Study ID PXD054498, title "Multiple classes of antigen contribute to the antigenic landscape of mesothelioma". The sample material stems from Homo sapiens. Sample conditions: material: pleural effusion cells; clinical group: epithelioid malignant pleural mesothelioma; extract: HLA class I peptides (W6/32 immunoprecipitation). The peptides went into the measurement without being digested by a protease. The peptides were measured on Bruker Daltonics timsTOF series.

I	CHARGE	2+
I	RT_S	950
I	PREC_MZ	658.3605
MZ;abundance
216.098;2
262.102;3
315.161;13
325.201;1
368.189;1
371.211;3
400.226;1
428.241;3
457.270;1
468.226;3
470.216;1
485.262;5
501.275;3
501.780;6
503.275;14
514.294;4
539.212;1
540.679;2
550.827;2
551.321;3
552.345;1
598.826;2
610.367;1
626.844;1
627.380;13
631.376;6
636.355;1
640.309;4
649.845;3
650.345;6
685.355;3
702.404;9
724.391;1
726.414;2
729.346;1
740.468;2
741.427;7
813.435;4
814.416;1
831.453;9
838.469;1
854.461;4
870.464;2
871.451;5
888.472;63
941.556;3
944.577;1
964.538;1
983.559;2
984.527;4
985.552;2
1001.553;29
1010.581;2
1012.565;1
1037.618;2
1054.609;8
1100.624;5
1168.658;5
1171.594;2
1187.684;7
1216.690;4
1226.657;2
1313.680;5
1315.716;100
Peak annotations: 262.10: y2 | 503.28: y4 | 631.38: y5 | 702.40: y6 | 831.45: y7 | 888.47: y8 | 1001.55: y9 | 501.28: y9++ | 1100.62: y10 | 550.83: y10++ | 216.10: b2 | 315.16: b3 | 428.24: b4 | 485.26: b5 | 685.36: b7 | 813.44: b8 | 941.56: b9 | 1054.61: b10 | 1168.66: b11 | 814.42: y7-NH3 | 870.46: y8-H2O | 871.45: y8-NH3 | 983.56: y9-H2O | 984.53: y9-NH3 | 598.83: y11-H2O++ | 468.23: b5-NH3 | 1037.62: b10-NH3 | 457.27: a5 | 649.85: parent-NH3++ | 1315.72: parent
Possible identities:
1. TNVLGEAKKLNE (99%)
Modifications: none
Formula: C56H98N16O20
Monoisotopic mass: 1314.7143 Da
Error: -6.0 ppm
Matched intensity: 76%
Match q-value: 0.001
Source protein: Immunoglobulin G-binding protein A (spa, P38507)
Position in protein: 137-148
Taxon: Staphylococcus aureus
Precursor neutral mass: 1314.706 Da
Order taken from the database: T1-N2